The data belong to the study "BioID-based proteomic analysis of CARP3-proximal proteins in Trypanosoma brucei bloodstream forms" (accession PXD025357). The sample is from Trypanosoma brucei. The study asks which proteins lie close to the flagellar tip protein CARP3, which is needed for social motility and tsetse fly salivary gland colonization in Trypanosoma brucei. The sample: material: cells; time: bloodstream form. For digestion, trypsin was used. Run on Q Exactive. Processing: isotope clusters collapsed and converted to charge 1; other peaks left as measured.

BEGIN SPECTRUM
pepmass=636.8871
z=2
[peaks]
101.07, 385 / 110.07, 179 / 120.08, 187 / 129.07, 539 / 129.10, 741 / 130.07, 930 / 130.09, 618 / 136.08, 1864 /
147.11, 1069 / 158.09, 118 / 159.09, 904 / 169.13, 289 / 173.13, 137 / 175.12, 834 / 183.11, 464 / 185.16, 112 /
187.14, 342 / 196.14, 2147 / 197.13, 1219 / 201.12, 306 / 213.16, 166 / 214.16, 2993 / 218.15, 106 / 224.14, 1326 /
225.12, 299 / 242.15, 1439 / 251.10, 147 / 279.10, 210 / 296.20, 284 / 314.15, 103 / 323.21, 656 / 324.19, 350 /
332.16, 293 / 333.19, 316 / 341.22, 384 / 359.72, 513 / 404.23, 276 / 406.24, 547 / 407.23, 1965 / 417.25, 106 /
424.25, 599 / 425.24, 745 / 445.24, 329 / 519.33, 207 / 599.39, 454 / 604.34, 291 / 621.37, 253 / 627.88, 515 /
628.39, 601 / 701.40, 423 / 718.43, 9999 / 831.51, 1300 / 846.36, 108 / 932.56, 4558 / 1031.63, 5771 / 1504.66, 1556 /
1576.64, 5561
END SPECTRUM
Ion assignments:
y(6): 718.43
y(9): 1031.63
y(8): 932.56
a(2): 214.16
b(2): 242.15
b(2)-H2O: 224.14
y(7): 831.51
y(1): 175.12
b(4)-NH3: 425.24
b(3)-H2O: 323.21
b(4)-H2O: 424.25
p-H2O^2+: 627.88
y(6)^2+: 359.72
int VT-H2O: 183.11
y(6)-NH3: 701.40
a(1): 101.07
b(3): 341.22
b(3)-NH3: 324.19
int IPSF: 445.24
int VT: 201.12
b(2)-NH3: 225.12
int PSF: 332.16
y(5)-NH3: 604.34
y(5): 621.37
F immonium: 120.08
int IV: 213.16
int VT-CO: 173.13
y(1)-NH3: 158.09
int IV-CO: 185.16
int PSF-H2O: 314.15
Candidate sequences: {"QIVTIPSFIVR": "99%"}
Modifications: none | Calculated monoisotopic mass: 1271.7602 Da | Precursor error: -0.4 ppm | Matched intensity: 61% | Backbone bonds with an ion: 6 of 10 | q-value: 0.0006 | Species: Trypanosoma brucei | Order taken from the database: Q1-I2, S7-V10